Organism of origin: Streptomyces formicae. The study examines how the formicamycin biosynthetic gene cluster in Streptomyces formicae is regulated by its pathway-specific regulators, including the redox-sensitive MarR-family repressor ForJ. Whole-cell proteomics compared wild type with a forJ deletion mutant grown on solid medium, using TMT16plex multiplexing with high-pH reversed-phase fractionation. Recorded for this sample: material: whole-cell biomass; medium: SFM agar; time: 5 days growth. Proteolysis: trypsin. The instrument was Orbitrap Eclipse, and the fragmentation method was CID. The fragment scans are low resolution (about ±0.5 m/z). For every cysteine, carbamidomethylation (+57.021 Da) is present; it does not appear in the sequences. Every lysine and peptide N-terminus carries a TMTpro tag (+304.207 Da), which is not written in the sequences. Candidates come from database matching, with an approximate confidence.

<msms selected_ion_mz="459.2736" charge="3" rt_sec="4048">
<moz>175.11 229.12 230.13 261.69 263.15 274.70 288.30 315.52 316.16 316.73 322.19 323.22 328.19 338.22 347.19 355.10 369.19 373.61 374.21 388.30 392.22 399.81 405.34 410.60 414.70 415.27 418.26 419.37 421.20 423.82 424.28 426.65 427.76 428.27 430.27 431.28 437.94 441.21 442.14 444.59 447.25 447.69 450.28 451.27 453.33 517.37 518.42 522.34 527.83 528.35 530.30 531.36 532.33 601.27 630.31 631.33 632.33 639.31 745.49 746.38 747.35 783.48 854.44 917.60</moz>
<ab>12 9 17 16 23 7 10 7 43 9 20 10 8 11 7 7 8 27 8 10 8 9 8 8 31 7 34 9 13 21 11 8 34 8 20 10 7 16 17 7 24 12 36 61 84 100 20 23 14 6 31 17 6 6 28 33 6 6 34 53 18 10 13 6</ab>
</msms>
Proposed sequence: IVIDTAHFR
Conf.: 99%
Alternatives: n/a
Modifications: only the fixed ones
From protein: Probable allantoicase (alc, A0A291QJ86)
Organism: Streptomyces formicae
Order taken from the database: none
Annotated peaks: y1 = 175.11, y2 = 322.19, y3²⁺ = 230.13, y4 = 530.30, y5 = 631.33, y5²⁺ = 316.16, y6 = 746.38, y7²⁺ = 430.27, b1 = 418.26, b2 = 517.37, b3 = 630.31, b4 = 745.49, b5²⁺ = 423.82, b6 = 917.60, b7²⁺ = 527.83, b8²⁺ = 601.27, y3-H2O = 441.21, b5-H2O²⁺ = 414.70, b6-H2O²⁺ = 450.28, y6²⁺ or b4²⁺ = 373.61, precursor-H2O³⁺ = 453.33, b1+i = 419.37, b2+i = 518.42, y5+i = 632.33, y6+i = 747.35